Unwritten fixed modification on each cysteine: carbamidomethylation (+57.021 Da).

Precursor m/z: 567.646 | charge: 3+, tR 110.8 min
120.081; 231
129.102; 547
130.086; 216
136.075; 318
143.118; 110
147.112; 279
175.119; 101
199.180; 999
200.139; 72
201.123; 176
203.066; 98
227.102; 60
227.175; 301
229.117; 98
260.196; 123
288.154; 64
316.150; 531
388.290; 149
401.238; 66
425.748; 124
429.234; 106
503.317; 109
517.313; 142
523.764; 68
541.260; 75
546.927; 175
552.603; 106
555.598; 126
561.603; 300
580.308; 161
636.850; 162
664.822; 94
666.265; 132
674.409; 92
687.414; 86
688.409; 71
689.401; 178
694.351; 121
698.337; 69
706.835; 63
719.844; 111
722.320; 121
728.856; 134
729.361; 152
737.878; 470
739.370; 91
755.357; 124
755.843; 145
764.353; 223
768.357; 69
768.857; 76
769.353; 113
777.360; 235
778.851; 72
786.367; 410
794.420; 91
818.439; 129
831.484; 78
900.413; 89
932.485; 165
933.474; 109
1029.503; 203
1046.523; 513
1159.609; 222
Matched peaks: y1 at 147.112, y2 at 260.196, y3 at 388.290, y4 at 503.317, y5 at 689.401, y6 at 818.439, y7 at 932.485, y8 at 1046.523, y8(2+) at 523.764, y9 at 1159.609, y9(2+) at 580.308, y10(2+) at 636.850, y12(2+) at 737.878, y13(2+) at 794.420, b2 at 227.175, b4 at 429.234, y1-H2O at 129.102, y1-NH3 at 130.086, y8-NH3 at 1029.503, y12-NH3(2+) at 729.361, a2 at 199.180, a4 at 401.238, int LS at 201.123, int SD at 203.066, int DL at 229.117, int LSD at 316.150
Candidate: LLSDLLNNEWDKLK, 99%
Modified residues: none; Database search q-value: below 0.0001

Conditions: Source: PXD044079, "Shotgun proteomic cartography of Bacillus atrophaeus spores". This one is from Bacillus atrophaeus ATCC 9372. Sample conditions: strain: ATCC 9372; material: spores; extract: SDS-PAGE single band, trypsin digest. Peptides were generated by digestion with trypsin. Acquired on Q Exactive HF.